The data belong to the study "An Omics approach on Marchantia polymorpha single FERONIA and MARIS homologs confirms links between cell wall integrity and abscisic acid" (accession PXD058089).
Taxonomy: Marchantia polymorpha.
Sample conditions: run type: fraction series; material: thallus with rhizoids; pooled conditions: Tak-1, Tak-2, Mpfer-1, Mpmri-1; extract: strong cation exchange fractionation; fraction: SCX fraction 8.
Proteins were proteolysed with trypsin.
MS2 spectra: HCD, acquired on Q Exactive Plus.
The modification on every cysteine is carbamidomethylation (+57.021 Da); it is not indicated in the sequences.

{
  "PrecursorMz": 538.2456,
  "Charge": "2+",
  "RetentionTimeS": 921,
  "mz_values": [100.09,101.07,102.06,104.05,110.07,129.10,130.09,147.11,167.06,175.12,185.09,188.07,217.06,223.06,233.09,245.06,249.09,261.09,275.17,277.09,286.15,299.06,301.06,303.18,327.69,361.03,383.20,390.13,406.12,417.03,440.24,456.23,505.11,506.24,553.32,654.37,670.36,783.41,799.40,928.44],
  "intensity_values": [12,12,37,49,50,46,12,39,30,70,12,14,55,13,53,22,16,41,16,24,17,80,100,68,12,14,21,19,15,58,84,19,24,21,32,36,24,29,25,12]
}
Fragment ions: -
Hits: unidentified
Precursor neutral mass: 1074.477 Da